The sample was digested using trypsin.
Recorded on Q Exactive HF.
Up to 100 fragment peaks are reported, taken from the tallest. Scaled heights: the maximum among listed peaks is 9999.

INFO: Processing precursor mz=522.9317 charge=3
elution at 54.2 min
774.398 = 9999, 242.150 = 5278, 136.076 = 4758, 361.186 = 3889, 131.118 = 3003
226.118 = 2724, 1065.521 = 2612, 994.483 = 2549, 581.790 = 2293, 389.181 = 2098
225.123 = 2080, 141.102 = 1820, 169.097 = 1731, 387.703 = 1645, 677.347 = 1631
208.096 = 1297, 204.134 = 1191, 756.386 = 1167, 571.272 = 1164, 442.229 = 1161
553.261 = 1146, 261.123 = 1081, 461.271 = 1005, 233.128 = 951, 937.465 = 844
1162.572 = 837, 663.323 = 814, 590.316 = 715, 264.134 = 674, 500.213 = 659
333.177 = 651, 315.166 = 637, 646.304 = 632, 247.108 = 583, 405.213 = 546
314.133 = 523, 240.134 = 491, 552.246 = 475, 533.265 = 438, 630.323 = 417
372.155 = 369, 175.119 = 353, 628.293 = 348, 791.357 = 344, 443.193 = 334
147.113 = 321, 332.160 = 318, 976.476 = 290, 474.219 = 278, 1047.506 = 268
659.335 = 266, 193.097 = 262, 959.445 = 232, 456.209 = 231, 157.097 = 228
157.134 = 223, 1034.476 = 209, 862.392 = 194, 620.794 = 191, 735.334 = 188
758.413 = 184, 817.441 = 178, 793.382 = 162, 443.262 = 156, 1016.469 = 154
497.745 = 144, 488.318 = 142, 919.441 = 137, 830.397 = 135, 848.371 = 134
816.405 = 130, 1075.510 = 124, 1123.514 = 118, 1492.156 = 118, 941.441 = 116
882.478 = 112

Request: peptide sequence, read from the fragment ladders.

Neutral mass 1565.773 Da (precursor m/z 522.9317, 3+).

y ions in order from the C-terminus, measured from water plus a proton (19.018):
y1 147.113: +128.095 = K
y2 204.134: +57.021 = G
y3 333.177: +129.043 = E
y4 461.271: +128.094 = K
y5 590.316: +129.045 = E
y6 677.347: +87.031 = S
y7 774.398: +97.051 = P
y8 937.465: +163.067 = Y
y9 994.483: +57.018 = G
y10 1065.521: +71.038 = A
y11 1162.572: +97.051 = P
The whole peptide (MH+) lies 404.21 above the last y ion, matching residues not identified by this step

Stepping through the b ions from the N-terminus, beginning from a proton (1.007):
b2 242.150: +241.143 = possibly L/I + Q (order not shown)
b3 405.213: +163.063 = Y
b(n) 630.323: +225.110 = possibly P + Q (order not shown)
b(n) 793.382: +163.059 = Y

Reading, N- to C-terminus: [241.143]YPAGYPSEKEGK (unresolved stretches are given as masses).

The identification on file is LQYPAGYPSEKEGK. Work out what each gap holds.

241.143: LQ, 241.143 by calculation
Peptide mass: 1565.773 Da (calculated).

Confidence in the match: 99%
Ion assignments: 136.076: immonium Y, 141.102: int PA-CO, 147.113: y1, 169.097: int PA, 204.134: y2, 225.123: b2-NH3, 226.118: int PAG, 233.128: int YP-CO, 242.150: b2, 261.123: int YP, 314.133: int PSE, 315.166: y3-H2O, 332.160: int YPA, 333.177: y3, 387.703: y7++, 389.181: int QYP, 405.213: b3, 442.229: int PSEK, 443.262: y4-H2O, 461.271: y4, 474.219: int SEKE, 497.745: y9++, 533.265: y10++, 571.272: int PSEKE, 581.790: y11++, 590.316: y5, 628.293: int PSEKEG, 630.323: b6, 659.335: y6-H2O, 663.323: y12++, 677.347: y6, 756.386: y7-H2O, 774.398: y7, 793.382: b7, 937.465: y8, 976.476: y9-H2O, 994.483: y9, 1047.506: y10-H2O, 1065.521: y10, 1162.572: y11